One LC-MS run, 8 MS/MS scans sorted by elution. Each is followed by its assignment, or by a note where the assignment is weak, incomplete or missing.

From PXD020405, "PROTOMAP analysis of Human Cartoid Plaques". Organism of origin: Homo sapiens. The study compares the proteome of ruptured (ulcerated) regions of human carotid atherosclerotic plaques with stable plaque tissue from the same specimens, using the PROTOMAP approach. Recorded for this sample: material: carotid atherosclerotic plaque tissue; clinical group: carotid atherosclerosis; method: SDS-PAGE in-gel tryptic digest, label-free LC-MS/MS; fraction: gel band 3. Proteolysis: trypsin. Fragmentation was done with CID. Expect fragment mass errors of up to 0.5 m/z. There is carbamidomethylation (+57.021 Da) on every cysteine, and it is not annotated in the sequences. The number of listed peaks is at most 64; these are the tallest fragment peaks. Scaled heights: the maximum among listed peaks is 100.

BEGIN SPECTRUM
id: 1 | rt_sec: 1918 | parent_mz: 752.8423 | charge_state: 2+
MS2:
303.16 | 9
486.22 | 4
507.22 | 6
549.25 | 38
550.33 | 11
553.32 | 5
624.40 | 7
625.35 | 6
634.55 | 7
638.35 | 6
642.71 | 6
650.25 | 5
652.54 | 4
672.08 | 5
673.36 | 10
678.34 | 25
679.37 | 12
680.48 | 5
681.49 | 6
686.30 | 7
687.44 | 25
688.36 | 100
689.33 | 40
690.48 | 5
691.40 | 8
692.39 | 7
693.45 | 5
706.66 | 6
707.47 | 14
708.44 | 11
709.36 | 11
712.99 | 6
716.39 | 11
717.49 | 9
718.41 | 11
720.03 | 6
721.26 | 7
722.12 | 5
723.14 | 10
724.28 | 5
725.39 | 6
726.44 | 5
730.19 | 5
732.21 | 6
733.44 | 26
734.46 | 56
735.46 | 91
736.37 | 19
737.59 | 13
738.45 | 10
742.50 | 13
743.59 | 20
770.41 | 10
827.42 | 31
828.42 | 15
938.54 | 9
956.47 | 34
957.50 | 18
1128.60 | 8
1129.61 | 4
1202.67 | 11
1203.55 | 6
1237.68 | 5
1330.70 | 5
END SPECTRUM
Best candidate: GYRGDEGPPGSEGAR
Probability correct: 99%
PTMs: none
Backbone bonds with an ion: 7 of 14
Fragment assignments:
| m/z | ion |
|---|---|
| 735.46 | b7 |
| 549.25 | b5 |
| 956.47 | y10 |
| 827.42 | y9 |
| 678.34 | b6 |
| 736.37 | b7 iso1 |
| 957.50 | y10 iso1 |
| 828.42 | y9 iso1 |
| 679.37 | b6 iso1 |
| 1202.67 | b12 |
| 550.33 | b5 iso1 |
| 718.41 | b7-NH3 |
| 770.41 | y8 |
| 673.36 | y7 |
| 303.16 | y3 |
| 938.54 | y10-H2O |
| 1128.60 | y12 |
| 1203.55 | b12 iso1 |
| 1330.70 | b14 |
| 650.25 | a6 |
| 1129.61 | y12 iso1 |

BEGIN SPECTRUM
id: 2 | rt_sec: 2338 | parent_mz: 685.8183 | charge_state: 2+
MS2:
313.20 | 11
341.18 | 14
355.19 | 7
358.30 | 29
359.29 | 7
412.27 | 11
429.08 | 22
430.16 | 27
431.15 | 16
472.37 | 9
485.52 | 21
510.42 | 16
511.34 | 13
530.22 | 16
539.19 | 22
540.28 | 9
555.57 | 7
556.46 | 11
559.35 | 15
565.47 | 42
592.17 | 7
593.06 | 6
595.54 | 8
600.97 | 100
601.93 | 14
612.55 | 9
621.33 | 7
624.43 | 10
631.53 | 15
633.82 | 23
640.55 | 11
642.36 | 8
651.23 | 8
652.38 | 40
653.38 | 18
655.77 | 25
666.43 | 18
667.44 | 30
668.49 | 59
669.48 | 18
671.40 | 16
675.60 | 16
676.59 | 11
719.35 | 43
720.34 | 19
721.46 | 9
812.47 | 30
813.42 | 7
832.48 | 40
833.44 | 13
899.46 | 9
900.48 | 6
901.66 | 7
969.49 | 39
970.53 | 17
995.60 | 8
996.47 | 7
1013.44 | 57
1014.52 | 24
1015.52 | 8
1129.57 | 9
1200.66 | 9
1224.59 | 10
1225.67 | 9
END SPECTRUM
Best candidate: GIACHICSNPNK
Probability correct: 99%
PTMs: only the fixed ones
Backbone bonds with an ion: 9 of 11
Fragment assignments:
| m/z | ion |
|---|---|
| 600.97 | y10²⁺ |
| 1013.44 | b9 |
| 719.35 | y6 |
| 565.47 | y9²⁺ |
| 832.48 | y7 |
| 652.38 | b6 |
| 969.49 | y8 |
| 812.47 | b7 |
| 358.30 | y3 |
| 1014.52 | b9 iso1 |
| 539.19 | b5 |
| 485.52 | y8²⁺ |
| 720.34 | y6 iso1 |
| 653.38 | b6 iso1 |
| 970.53 | y8 iso1 |
| 559.35 | y5 |
| 341.18 | y3-NH3 |
| 833.44 | y7 iso1 |
| 1224.59 | b11 |
| 1129.57 | y9 |
| 899.46 | b8 |
| 472.37 | y4 |
| 1225.67 | b11 iso1 |
| 540.28 | b5 iso1 |
| 1200.66 | y10 |
| 995.60 | b9-H2O |
| 813.42 | b7 iso1 |
| 359.29 | y3 iso1 |
| 900.48 | b8 iso1 |

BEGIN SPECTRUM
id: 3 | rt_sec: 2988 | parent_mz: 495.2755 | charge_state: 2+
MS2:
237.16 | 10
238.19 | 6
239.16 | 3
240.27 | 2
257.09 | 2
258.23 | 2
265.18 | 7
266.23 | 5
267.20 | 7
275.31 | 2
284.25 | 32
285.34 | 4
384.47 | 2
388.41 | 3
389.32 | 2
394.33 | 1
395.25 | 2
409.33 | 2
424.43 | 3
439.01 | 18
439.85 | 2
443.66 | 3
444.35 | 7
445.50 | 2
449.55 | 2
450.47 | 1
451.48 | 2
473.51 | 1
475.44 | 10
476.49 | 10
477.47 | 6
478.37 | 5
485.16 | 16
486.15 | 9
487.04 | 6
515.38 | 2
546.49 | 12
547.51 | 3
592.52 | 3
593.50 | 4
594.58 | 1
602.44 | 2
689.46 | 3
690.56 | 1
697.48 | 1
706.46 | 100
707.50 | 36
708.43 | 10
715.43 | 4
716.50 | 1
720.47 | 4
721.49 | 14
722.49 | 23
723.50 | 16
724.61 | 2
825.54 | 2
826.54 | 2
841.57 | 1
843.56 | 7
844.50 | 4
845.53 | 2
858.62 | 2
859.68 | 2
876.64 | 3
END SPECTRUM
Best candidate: LCISQIQK
Probability correct: 45%
Lower-ranked matches: LCLSQLQK (45%)
Fragment assignments, taking the likeliest candidate:
| m/z | ion |
|---|---|
| 439.01 | y7²⁺ |
| 843.56 | b7 |
| 715.43 | b6 |
| 844.50 | b7 iso1 |
| 388.41 | y3 |
| 876.64 | y7 |
| 602.44 | b5 |
| 275.31 | y2 |
| 258.23 | y2-NH3 |

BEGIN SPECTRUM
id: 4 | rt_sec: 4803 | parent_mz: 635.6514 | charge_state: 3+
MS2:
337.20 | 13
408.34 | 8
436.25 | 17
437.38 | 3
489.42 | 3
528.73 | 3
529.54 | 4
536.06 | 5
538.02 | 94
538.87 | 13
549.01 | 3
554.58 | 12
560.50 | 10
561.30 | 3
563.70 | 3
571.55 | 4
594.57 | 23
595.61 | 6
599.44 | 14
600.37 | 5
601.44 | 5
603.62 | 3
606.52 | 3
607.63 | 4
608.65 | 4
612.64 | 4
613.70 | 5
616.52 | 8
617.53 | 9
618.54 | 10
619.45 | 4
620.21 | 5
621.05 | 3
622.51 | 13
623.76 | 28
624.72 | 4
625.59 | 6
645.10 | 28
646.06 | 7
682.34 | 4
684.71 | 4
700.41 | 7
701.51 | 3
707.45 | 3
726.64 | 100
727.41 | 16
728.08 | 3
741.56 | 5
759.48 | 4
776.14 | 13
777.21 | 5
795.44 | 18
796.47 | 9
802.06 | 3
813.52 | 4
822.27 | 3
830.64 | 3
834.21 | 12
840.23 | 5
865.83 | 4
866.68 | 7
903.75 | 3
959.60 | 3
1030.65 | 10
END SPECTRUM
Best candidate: no reliable match

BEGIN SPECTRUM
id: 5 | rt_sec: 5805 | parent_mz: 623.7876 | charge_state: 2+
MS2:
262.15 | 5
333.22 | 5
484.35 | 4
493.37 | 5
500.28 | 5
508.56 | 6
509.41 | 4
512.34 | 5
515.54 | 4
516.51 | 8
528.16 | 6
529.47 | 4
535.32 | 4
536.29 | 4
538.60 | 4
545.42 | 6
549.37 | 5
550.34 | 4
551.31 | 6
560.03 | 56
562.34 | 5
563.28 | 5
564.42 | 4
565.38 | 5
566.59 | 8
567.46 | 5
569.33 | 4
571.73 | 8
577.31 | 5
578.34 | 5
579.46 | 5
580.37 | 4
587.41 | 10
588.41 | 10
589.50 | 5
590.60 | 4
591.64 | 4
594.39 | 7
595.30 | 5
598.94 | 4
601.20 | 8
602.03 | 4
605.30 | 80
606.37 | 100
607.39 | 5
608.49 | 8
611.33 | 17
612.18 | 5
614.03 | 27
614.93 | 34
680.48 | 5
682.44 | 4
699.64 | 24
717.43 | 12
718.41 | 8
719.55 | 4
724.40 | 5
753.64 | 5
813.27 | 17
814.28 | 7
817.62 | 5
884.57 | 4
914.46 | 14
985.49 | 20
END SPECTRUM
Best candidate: NFATM[+15.9949]MNFVR
Probability correct: 55%
Lower-ranked matches: NFATMM[+15.9949]NFVR (35%)
Fragment assignments, taking the likeliest candidate:
| m/z | ion |
|---|---|
| 614.93 | precursor-H2O²⁺ |
| 985.49 | y8 |
| 813.27 | y6 |
| 914.46 | y7 |
| 814.28 | y6 iso1 |
| 333.22 | b3 |
| 262.15 | b2 |
| 535.32 | y4 |

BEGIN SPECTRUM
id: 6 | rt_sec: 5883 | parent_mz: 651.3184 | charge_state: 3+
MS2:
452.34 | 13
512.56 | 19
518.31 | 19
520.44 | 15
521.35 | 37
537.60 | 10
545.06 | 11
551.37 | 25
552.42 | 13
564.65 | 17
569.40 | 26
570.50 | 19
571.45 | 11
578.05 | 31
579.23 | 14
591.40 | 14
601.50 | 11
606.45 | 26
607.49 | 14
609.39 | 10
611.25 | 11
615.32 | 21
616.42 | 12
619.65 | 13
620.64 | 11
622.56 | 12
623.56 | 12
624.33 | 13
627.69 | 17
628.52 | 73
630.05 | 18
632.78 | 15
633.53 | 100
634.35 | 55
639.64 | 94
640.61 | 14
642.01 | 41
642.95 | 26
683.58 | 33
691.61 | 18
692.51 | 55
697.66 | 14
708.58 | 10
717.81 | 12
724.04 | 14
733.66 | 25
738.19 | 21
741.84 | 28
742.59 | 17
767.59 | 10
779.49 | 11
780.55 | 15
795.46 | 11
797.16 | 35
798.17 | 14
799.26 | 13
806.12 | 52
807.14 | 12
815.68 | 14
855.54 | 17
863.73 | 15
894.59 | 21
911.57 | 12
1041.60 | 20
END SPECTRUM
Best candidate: ELVQVQTLM[+15.9949]DNM[+15.9949]TLER
Probability correct: 99%
PTMs: oxidation on M9 and oxidation on M12
Backbone bonds with an ion: 9 of 15
Fragment assignments:
| m/z | ion |
|---|---|
| 628.52 | y10²⁺ |
| 692.51 | y11²⁺ |
| 806.12 | y13²⁺ |
| 521.35 | y8²⁺ |
| 578.05 | y9²⁺ |
| 569.40 | b5 |
| 551.37 | b5-H2O |
| 894.59 | y7 |
| 1041.60 | y8 |
| 518.31 | y4 |
| 855.54 | y14²⁺ |
| 780.55 | b7-H2O |
| 452.34 | b4-H2O |
| 911.57 | b8 |
| 779.49 | y6 |

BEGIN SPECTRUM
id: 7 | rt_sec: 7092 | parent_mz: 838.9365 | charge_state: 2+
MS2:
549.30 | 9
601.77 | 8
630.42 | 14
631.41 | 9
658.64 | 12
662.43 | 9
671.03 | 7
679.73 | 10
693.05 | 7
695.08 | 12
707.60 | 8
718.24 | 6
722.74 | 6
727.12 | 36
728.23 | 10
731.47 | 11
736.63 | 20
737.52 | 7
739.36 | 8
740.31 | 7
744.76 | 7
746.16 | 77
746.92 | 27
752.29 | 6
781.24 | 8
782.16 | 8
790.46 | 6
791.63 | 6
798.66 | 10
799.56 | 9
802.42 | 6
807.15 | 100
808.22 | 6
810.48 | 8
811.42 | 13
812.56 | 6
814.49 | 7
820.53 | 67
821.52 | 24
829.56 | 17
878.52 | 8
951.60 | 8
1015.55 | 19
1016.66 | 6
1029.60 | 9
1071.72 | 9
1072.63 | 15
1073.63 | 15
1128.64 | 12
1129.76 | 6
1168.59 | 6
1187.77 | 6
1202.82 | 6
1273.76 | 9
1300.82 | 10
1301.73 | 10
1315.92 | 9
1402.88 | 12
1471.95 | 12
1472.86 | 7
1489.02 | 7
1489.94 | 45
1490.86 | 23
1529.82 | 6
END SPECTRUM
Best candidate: [-17.0265]-QLPQVLHM[+15.9949]SELLNR
Probability correct: 90%
PTMs: cyclisation to pyroglutamate on the N-terminus and oxidation on M8
Backbone bonds with an ion: 6 of 13
Fragment assignments:
| m/z | ion |
|---|---|
| 727.12 | y12²⁺ |
| 1015.55 | y8 |
| 695.08 | b12²⁺ |
| 1128.64 | y9 |
| 731.47 | y6 |
| 549.30 | b5 |
| 662.43 | b6 |
| 878.52 | y7 |
| 1129.76 | y9 iso1 |

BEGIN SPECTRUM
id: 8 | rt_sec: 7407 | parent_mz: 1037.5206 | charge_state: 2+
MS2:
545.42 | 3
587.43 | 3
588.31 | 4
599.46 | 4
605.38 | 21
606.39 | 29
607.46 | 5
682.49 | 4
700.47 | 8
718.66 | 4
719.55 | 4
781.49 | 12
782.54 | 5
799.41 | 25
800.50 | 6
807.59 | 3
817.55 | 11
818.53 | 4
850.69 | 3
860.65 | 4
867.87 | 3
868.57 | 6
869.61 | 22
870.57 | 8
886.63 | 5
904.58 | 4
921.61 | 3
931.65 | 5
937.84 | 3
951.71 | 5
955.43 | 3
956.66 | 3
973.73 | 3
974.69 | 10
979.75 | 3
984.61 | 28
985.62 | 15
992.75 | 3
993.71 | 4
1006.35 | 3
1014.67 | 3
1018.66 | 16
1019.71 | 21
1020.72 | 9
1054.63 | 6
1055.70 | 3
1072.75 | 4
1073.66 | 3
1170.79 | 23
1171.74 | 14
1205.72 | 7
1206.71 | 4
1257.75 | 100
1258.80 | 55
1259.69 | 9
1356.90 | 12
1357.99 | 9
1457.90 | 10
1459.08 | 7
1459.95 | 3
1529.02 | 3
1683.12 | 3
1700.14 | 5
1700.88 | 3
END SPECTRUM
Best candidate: VTEDTATVSWDPVQAVIDK
Probability correct: 99%
PTMs: none
Backbone bonds with an ion: 8 of 18
Fragment assignments:
| m/z | ion |
|---|---|
| 1257.75 | y11 |
| 1258.80 | y11 iso1 |
| 984.61 | y9 |
| 799.41 | b8-H2O |
| 1170.79 | y10 |
| 869.61 | y8 |
| 985.62 | y9 iso1 |
| 1171.74 | y10 iso1 |
| 1356.90 | y12 |
| 817.55 | b8 |
| 1457.90 | y13 |
| 1357.99 | y12 iso1 |
| 870.57 | y8 iso1 |
| 700.47 | b7-H2O |
| 1459.08 | y13 iso1 |
| 1205.72 | b11 |
| 886.63 | b9-H2O |
| 1206.71 | b11 iso1 |
| 599.46 | b6-H2O |
| 904.58 | b9 |
| 1072.75 | b10-H2O |
| 818.53 | b8 iso1 |
| 545.42 | y5 |
| 1073.66 | b10-H2O iso1 |
| 1529.02 | y14 |